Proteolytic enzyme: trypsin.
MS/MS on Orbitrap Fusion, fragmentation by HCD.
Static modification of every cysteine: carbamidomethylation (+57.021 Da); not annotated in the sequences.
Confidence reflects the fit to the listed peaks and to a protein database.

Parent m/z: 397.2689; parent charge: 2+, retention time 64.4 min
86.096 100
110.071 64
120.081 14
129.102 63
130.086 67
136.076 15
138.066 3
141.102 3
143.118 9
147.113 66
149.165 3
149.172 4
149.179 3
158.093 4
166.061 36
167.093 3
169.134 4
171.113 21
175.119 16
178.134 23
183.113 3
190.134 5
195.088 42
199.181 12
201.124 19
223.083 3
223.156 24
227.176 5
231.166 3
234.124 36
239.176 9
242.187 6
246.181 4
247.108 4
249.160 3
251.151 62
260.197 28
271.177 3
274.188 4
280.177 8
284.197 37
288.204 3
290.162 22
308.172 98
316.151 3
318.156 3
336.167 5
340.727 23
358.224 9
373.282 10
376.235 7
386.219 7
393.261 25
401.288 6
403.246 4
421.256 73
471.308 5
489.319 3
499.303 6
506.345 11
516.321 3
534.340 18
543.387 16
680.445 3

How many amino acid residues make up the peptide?
Peptide length = 7 residues.

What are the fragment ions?
86.096 immonium L/I | 421.256 b4 | 130.086 y1-NH3 | 147.113 y1 | 110.071 immonium H | 129.102 y1-H2O | 251.151 internal-LH | 284.197 b3 | 260.197 y2 | 393.261 a4 | 223.156 internal-LH-CO | 171.113 b2 | 534.340 b5 | 199.181 internal-IL-CO | 506.345 a5 | 373.282 y3 | 143.118 a2 | 242.187 y2-H2O | 227.176 internal-IL | 403.246 b4-H2O

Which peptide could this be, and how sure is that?
VALHILK (good)

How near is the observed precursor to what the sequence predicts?
Referenced to the computed m/z of 397.2684, the error is +1.4 ppm.